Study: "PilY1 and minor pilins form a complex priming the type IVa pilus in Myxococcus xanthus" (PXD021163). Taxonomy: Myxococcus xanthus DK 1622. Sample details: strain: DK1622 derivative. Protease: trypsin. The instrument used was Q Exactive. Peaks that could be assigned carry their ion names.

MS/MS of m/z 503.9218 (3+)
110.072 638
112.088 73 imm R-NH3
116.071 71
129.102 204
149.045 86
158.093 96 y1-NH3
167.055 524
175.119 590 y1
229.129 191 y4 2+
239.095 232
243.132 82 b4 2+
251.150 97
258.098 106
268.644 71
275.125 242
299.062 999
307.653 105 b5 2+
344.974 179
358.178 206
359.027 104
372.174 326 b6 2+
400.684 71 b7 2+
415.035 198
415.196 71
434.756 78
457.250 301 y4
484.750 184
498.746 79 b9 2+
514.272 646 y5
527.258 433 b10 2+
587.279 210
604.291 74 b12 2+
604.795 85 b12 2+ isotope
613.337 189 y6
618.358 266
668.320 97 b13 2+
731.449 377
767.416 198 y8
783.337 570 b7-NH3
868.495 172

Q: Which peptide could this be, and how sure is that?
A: GRDREEGPVGPGQR [confident]

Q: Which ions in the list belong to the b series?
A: b4, b5, b6, b7, b9, b10, b12 and b13.

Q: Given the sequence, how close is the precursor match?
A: The calculated m/z is 503.9221, so the error is -0.5 ppm.